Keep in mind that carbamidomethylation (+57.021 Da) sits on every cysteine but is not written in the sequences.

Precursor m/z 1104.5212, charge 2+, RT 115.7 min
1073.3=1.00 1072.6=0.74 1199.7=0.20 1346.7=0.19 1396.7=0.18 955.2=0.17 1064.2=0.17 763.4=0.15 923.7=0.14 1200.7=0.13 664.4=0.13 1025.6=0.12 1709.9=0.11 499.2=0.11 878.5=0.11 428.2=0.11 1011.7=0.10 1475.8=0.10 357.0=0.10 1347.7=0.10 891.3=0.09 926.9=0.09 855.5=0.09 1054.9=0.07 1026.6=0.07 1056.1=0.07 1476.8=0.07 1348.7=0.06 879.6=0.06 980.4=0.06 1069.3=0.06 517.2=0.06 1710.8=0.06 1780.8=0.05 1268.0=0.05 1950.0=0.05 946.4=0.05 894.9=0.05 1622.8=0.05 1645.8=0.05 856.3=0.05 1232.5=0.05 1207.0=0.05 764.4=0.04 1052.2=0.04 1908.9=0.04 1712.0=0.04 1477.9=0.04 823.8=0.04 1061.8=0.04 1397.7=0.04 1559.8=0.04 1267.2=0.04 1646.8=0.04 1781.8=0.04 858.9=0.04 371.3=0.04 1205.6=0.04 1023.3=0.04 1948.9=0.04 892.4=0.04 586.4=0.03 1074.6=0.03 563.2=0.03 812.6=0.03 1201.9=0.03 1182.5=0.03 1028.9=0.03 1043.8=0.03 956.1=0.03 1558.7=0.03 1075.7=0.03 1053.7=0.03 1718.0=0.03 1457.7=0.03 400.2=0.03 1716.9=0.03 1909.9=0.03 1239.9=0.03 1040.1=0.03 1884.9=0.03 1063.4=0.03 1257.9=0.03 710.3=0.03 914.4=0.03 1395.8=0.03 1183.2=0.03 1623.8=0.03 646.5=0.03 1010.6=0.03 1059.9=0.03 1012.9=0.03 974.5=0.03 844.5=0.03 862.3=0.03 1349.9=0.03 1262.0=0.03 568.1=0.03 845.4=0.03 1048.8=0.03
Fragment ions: {"y9": 1199.7, "y10": 1346.7, "y16^2+": 955.2, "y9 isotope": 1200.7, "y5": 664.4, "y13": 1709.9, "b6": 499.2, "b5": 428.2, "y17^2+": 1011.7, "y11": 1475.8, "b4": 357.0, "y10 isotope": 1347.7, "y14^2+": 891.3, "y15^2+": 926.9, "y13^2+": 855.5, "y11 isotope": 1476.8, "y4": 517.2, "y13 isotope": 1710.8, "y14": 1780.8, "b17 isotope": 1950.0, "y12": 1622.8, "y16": 1908.9, "y14 isotope": 1781.8, "y3-H2O": 371.3, "b17": 1948.9, "b7": 586.4, "y11-H2O": 1457.7, "a5": 400.2, "y16 isotope": 1909.9, "y12 isotope": 1623.8, "y5-H2O": 646.5, "b9-H2O": 844.5, "b9": 862.3}
Suggested sequence: (ac)-GSIGAASM(ox)EFCFDIFKELK
Estimated confidence: very strong
Alternatives: none
Modifications: acetylation on the N-terminus and oxidation on M8; Calculated monoisotopic mass: 2207.0279 Da; Error: -0.0 ppm; Explained intensity: 34%; Source protein: OVA (OVA, A0A2H4Y818); Organism: Gallus gallus; Precursor neutral mass: 2207.028 Da; Stretches of unproven order: G1-S2, C11-I14, K16-E17, L18-K19

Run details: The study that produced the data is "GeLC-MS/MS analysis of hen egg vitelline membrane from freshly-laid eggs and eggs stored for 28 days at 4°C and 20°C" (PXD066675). Taxonomy: Gallus gallus. Recorded for this sample: strain: Lohmann Tradition laying hens; material: egg vitelline membrane; time: 28 days storage; treatment: storage at 20 °C. The peptides result from digestion with trypsin. Acquisition instrument: LTQ Orbitrap Velos. Fragments were measured at unit resolution, so match them within 0.5 m/z.